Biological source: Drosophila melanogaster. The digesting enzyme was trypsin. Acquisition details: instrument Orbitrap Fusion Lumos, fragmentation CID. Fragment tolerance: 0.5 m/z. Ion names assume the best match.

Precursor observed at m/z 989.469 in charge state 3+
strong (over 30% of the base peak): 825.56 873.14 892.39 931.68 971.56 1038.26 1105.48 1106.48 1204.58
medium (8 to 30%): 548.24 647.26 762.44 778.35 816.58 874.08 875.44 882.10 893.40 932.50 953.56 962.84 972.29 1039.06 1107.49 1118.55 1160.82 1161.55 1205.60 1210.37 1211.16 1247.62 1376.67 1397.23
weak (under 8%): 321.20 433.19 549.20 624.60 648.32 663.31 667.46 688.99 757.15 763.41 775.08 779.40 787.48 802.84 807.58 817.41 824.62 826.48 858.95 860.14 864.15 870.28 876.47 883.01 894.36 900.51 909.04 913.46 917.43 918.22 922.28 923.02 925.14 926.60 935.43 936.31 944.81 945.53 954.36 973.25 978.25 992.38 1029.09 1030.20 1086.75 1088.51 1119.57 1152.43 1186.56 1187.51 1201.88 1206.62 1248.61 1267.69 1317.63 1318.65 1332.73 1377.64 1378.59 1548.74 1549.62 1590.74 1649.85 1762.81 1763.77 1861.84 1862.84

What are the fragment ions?
y_3 +EER (433.19), y_4 +D (548.24), y_5 +V (647.26), y_6 +M (778.35), y_7 +N (892.39), y_9 +NV (1105.48), y_10 +V (1204.58), y_11 +L (1317.63), y_14 +GDT (1590.74), y_16^2 +EE (925.14), b_3 +(+304.21)-DQD (663.31), b_4 +V (762.44), b_5 +L (875.44), b_7 +NE (1118.55), b_8 +E (1247.62), b_9 +E (1376.67), b_11 +GD (1548.74), b_12 +T (1649.85), b_12^2 (825.56), b_13 +L (1762.81), b_13^2 (882.10), b_14 +V (1861.84), b_14^2 (931.68), b_16^2 +NV (1038.26), b_18^2 +NM (1160.82), b_20^2 +VD (1267.69), y_9-NH3 (1088.51), y_10-H2O (1186.56), y_10-NH3 (1187.51), b_6-H2O (971.56), b_12-H2O^2 (816.58), b_13-H2O^2 (873.14), b_19^2 or y_21^2 (1210.37), y_4 isotope (549.20), y_5 isotope (648.32), b_4 isotope (763.41), y_6 isotope (779.40), b_5 isotope (876.47), y_7 isotope (893.40), y_9 isotope (1106.48), b_7 isotope (1119.57), y_10 isotope (1205.60), b_8 isotope (1248.61), y_11 isotope (1318.65), b_9 isotope (1377.64), b_11 isotope (1549.62), b_13 isotope (1763.77), b_14 isotope (1862.84)

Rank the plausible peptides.
(+304.21)-DQDVLNEEEGDTLVNVNMVDEER, 99%

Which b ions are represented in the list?
b3, b4, b5, b7, b8, b9, b11, b12, b13, b14, b16, b18 and b20.